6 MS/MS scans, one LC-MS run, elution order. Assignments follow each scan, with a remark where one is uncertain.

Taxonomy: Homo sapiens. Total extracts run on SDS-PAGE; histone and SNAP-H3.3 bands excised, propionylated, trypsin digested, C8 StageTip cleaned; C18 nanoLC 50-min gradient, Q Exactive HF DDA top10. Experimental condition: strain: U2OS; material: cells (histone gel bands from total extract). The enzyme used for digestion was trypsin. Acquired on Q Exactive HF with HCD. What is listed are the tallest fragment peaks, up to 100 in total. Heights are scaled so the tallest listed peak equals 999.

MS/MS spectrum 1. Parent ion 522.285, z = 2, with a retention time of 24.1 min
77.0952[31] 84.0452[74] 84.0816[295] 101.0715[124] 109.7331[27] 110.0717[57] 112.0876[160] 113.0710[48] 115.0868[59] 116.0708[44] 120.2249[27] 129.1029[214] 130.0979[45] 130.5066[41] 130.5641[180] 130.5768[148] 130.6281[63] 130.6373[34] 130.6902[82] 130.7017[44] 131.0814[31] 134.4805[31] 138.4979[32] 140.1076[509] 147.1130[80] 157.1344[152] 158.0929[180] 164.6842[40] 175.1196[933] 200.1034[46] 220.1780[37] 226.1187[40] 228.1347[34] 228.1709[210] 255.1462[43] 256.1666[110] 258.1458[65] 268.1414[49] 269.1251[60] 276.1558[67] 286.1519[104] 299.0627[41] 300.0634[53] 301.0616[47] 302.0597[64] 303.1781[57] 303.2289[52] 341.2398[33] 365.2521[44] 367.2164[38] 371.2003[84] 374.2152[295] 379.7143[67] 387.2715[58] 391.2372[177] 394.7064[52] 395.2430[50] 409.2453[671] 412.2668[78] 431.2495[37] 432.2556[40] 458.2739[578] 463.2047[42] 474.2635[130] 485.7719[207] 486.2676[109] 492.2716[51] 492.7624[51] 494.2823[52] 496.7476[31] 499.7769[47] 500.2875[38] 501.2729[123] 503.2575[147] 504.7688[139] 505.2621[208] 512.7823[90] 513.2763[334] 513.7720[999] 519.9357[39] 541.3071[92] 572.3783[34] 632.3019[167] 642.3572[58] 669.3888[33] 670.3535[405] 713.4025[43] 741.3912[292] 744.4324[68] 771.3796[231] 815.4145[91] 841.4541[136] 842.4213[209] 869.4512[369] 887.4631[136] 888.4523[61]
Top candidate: K[Propionyl]AREEAQR
Confidence: 90%
Explained intensity: 49%; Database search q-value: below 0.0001
What each peak is:
| m/z | ion |
|---|---|
| 84.05 | E-H2O immonium |
| 101.07 | Q immonium |
| 112.09 | R-NH3 immonium |
| 157.13 | a1 |
| 158.09 | y1-NH3 |
| 175.12 | y1 |
| 200.10 | int AQ |
| 228.17 | a2 |
| 256.17 | b2 |
| 286.15 | y2-NH3 |
| 303.18 | y2 |
| 371.20 | b6^2+ |
| 374.22 | y3 |
| 394.71 | y6^2+ |
| 395.24 | b3-NH3 |
| 412.27 | b3 |
| 503.26 | y4 |
| 513.28 | precursor-H2O^2+ |
| 513.77 | precursor-NH3^2+ |
| 541.31 | b4 |
| 632.30 | y5 |
| 642.36 | a5 |
| 670.35 | b5 |
| 741.39 | b6 |
| 771.38 | y6-NH3 |
| 841.45 | a7 |
| 842.42 | y7-NH3 |
| 869.45 | b7 |

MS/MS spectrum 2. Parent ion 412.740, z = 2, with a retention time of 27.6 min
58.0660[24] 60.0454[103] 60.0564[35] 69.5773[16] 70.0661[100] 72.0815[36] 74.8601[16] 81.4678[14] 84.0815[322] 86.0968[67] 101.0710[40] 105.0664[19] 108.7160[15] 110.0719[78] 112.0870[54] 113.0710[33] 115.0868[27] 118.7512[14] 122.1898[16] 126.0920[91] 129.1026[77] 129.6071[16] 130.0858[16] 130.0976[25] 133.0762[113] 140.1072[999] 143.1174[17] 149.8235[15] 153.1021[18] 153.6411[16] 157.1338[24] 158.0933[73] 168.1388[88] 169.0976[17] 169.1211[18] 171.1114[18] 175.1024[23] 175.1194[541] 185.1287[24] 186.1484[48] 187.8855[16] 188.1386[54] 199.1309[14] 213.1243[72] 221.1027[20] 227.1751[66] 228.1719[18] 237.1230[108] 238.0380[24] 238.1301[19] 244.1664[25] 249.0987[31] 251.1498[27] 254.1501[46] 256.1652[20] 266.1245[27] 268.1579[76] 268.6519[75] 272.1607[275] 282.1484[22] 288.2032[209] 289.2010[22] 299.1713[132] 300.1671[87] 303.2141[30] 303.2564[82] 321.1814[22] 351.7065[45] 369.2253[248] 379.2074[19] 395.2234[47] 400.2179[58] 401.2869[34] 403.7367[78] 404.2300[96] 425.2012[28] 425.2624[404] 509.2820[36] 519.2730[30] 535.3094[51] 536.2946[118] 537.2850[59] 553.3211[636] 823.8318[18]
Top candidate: K[Propionyl]SGAHLR
Confidence: 80%
Runners-up: [Propionyl]-KSGAHLR, 5%; none of these, 15%
What each peak is (top candidate):
| m/z | ion |
|---|---|
| 60.05 | S immonium |
| 86.10 | L/I immonium |
| 110.07 | H immonium |
| 112.09 | R-NH3 immonium |
| 157.13 | a1 |
| 158.09 | y1-NH3 |
| 175.12 | y1 |
| 244.17 | a2 |
| 251.15 | int HL |
| 254.15 | b2-H2O |
| 266.12 | int GAH |
| 268.65 | y5-NH3^2+ |
| 272.16 | b2 |
| 288.20 | y2 |
| 379.21 | int GAHL |
| 400.22 | b4 |
| 403.74 | precursor-H2O^2+ |
| 404.23 | precursor-NH3^2+ |
| 425.26 | y3 |
| 519.27 | b5-H2O |
| 536.29 | y5-NH3 |
| 553.32 | y5 |

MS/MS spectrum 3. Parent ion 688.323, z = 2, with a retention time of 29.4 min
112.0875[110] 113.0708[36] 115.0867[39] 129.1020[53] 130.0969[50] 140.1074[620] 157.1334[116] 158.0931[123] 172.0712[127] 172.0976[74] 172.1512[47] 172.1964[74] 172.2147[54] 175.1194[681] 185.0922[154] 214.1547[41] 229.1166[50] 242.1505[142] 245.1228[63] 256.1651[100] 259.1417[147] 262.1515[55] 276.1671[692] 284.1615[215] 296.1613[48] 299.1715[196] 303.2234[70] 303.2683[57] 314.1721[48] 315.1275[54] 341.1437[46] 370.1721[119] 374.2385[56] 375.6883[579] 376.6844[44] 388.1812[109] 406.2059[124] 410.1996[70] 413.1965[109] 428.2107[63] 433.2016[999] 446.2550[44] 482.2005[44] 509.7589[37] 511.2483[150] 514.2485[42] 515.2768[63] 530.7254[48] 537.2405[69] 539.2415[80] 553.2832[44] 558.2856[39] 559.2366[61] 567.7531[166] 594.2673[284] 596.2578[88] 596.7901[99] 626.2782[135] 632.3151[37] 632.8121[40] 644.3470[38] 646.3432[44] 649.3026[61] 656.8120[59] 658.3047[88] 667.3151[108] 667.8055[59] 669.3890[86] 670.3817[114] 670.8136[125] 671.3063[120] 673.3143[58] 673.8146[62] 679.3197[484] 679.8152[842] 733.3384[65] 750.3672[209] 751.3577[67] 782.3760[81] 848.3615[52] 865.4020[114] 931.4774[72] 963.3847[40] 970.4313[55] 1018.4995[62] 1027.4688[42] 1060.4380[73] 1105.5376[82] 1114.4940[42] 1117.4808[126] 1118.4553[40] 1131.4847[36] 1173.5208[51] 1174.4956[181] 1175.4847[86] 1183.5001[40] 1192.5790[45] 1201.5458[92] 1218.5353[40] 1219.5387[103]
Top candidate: K[Propionyl]GGPDDRGMGSSR
Confidence: 90%
Explained intensity: 55%; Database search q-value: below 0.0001
What each peak is:
| m/z | ion |
|---|---|
| 112.09 | R-NH3 immonium |
| 157.13 | a1 |
| 158.09 | y1-NH3 |
| 175.12 | y1 |
| 214.15 | a2 |
| 242.15 | b2 |
| 245.12 | y2-NH3 |
| 262.15 | y2 |
| 299.17 | b3 |
| 375.69 | y7^2+ |
| 406.21 | y4 |
| 433.20 | y8^2+ |
| 482.20 | y9-NH3^2+ |
| 511.25 | b5 |
| 530.73 | y10-NH3^2+ |
| 537.24 | y5 |
| 539.24 | y10^2+ |
| 559.24 | y11-NH3^2+ |
| 567.75 | y11^2+ |
| 594.27 | y6 |
| 596.26 | y12^2+ |
| 626.28 | b6 |
| 679.32 | precursor-H2O^2+ |
| 679.82 | precursor-NH3^2+ |
| 733.34 | y7-NH3 |
| 750.37 | y7 |
| 782.38 | b7 |
| 848.36 | y8-NH3 |
| 865.40 | y8 |
| 963.38 | y9-NH3 |
| 970.43 | b9 |
| 1027.47 | b10 |
| 1060.44 | y10-NH3 |
| 1114.49 | b11 |
| 1117.48 | y11-NH3 |
| 1173.52 | y12-H2O |
| 1174.50 | y12-NH3 |

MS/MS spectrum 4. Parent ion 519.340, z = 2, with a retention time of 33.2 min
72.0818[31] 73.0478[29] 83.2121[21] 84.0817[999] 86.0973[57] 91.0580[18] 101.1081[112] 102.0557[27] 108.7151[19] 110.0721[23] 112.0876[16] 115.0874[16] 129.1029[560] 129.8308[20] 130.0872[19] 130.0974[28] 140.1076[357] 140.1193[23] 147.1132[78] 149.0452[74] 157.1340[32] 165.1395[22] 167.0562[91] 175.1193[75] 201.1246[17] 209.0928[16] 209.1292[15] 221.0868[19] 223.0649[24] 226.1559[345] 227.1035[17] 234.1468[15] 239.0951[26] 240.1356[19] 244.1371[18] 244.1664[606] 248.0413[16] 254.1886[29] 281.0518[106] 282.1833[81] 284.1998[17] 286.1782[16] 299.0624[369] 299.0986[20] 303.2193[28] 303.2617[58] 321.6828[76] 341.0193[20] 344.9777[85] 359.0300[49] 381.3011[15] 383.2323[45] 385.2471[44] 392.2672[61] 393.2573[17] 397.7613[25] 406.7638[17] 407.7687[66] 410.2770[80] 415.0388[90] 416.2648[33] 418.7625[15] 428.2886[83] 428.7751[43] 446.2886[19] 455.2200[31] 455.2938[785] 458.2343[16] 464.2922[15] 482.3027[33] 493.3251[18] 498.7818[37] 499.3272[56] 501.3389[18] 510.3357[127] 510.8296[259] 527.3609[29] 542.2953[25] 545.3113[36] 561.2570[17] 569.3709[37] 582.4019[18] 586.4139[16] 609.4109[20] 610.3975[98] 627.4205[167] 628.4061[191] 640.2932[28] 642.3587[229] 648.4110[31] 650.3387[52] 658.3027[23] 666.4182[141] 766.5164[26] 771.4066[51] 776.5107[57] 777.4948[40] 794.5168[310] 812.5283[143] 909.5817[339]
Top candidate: KPK[Propionyl]TVK[Propionyl]PK
Confidence: 90%
Explained intensity: 66%; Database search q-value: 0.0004
What each peak is:
| m/z | ion |
|---|---|
| 72.08 | V immonium |
| 84.08 | K-NH3 immonium |
| 101.11 | a1 |
| 129.10 | y1-H2O |
| 130.09 | y1-NH3 |
| 147.11 | y1 |
| 201.12 | int TV |
| 209.13 | b2-NH3 |
| 226.16 | b2 |
| 244.17 | y2 |
| 254.19 | int PK[Propionyl]-CO |
| 282.18 | int PK[Propionyl] |
| 284.20 | int VK[Propionyl] |
| 286.18 | int K[Propionyl]T |
| 383.23 | int PK[Propionyl]T |
| 385.25 | int K[Propionyl]TV |
| 392.27 | b3-H2O |
| 397.76 | b6^2+ |
| 406.76 | y6^2+ |
| 410.28 | b3 |
| 428.29 | y3 |
| 446.29 | b7^2+ |
| 455.29 | y7^2+ |
| 482.30 | int PK[Propionyl]TV |
| 510.34 | precursor-H2O^2+ |
| 510.83 | precursor-NH3^2+ |
| 527.36 | y4 |
| 569.37 | int K[Propionyl]TVK[Propionyl] |
| 582.40 | a5 |
| 610.40 | b5 |
| 628.41 | y5 |
| 666.42 | int PK[Propionyl]TVK[Propionyl] |
| 766.52 | a6 |
| 776.51 | b6-H2O |
| 777.49 | b6-NH3 |
| 794.52 | b6 |
| 812.53 | y6 |
| 909.58 | y7 |

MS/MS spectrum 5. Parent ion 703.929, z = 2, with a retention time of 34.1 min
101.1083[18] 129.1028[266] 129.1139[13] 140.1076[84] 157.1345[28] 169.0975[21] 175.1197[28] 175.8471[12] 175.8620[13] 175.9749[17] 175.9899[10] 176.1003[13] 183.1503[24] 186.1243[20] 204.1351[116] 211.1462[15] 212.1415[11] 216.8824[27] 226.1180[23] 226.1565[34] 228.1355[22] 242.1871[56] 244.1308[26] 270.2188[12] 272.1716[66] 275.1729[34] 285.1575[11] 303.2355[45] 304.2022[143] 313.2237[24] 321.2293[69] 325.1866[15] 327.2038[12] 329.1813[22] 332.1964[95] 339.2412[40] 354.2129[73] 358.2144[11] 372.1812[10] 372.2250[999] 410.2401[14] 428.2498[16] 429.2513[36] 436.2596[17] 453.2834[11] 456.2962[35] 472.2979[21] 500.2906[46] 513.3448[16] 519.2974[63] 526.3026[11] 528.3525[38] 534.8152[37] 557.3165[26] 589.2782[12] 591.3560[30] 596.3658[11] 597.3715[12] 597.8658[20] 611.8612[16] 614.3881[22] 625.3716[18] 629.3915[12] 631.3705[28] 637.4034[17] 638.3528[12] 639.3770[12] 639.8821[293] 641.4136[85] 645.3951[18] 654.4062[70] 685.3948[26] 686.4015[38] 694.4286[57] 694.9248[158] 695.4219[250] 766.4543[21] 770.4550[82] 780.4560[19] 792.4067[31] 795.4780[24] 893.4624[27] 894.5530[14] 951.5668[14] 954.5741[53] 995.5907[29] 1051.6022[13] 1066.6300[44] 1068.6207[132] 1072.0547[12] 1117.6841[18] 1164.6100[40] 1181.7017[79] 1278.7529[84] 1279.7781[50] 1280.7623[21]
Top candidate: KPLNK[Propionyl]EGKK[Propionyl]PR
Confidence: 90%
Explained intensity: 35%; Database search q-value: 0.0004
What each peak is:
| m/z | ion |
|---|---|
| 101.11 | a1 |
| 129.11 | R immonium |
| 175.12 | y1 |
| 226.16 | b2 |
| 272.17 | y2 |
| 321.23 | b3-H2O |
| 325.19 | int PLN |
| 339.24 | b3 |
| 436.26 | b4-NH3 |
| 453.28 | b4 |
| 456.30 | y3 |
| 526.30 | y8-NH3^2+ |
| 534.82 | y8^2+ |
| 591.36 | y9^2+ |
| 631.37 | y10-NH3^2+ |
| 637.40 | b5 |
| 638.35 | int PLNK[Propionyl]E |
| 639.88 | y10^2+ |
| 641.41 | y5 |
| 694.92 | precursor-H2O^2+ |
| 695.42 | precursor-NH3^2+ |
| 766.45 | b6 |
| 770.46 | y6 |
| 951.57 | b8 |
| 954.57 | y7 |
| 1051.60 | y8-NH3 |
| 1068.62 | y8 |
| 1117.68 | b9-H2O |
| 1181.70 | y9 |
| 1278.75 | y10 |

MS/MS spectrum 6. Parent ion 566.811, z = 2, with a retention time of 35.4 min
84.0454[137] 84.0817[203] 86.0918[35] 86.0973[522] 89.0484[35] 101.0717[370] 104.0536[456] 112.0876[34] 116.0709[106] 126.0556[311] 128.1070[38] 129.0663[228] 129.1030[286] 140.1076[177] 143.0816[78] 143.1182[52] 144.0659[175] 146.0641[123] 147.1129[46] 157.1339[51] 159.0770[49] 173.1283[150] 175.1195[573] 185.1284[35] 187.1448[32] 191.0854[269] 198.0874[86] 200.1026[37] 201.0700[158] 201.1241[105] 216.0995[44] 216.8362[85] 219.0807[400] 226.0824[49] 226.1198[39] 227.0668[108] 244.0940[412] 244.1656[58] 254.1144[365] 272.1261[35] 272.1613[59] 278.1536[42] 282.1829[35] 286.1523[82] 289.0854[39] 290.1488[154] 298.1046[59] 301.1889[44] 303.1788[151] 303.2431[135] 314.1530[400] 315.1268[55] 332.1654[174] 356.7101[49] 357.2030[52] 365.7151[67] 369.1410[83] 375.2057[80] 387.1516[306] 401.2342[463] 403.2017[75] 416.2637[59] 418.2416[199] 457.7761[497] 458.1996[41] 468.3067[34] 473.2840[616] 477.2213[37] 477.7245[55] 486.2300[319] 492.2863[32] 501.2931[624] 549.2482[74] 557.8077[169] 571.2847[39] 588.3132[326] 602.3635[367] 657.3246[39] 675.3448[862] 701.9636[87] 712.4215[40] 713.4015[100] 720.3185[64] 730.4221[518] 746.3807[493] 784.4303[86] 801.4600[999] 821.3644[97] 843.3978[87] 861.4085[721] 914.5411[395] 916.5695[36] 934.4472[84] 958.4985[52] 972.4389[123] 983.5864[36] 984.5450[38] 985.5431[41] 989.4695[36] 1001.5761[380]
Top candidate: MSLAQK[Propionyl]KDR
Confidence: 90%
Explained intensity: 53%; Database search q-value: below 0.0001
What each peak is:
| m/z | ion |
|---|---|
| 84.05 | Q-NH3 immonium |
| 84.08 | K-NH3 immonium |
| 86.10 | L/I immonium |
| 101.07 | Q immonium |
| 104.05 | M immonium |
| 112.09 | R-NH3 immonium |
| 157.13 | int LA-CO |
| 173.13 | int SL-CO |
| 175.12 | y1 |
| 185.13 | int LA |
| 191.09 | a2 |
| 200.10 | int AQ |
| 201.07 | b2-H2O |
| 201.12 | int SL |
| 219.08 | b2 |
| 272.16 | int SLA |
| 290.15 | y2 |
| 314.15 | b3-H2O |
| 332.17 | b3 |
| 356.71 | y5-H2O^2+ |
| 357.20 | y5-NH3^2+ |
| 365.72 | y5^2+ |
| 375.21 | a4 |
| 401.23 | y6^2+ |
| 403.20 | b4 |
| 418.24 | y3 |
| 457.78 | y7^2+ |
| 492.29 | y8-H2O^2+ |
| 501.29 | y8^2+ |
| 557.81 | precursor-H2O^2+ |
| 602.36 | y4 |
| 713.40 | y5-NH3 |
| 730.42 | y5 |
| 784.43 | y6-NH3 |
| 801.46 | y6 |
| 914.54 | y7 |
| 958.50 | b8 |
| 984.55 | y8-NH3 |
| 985.54 | y8-NH3 iso1 |
| 1001.58 | y8 |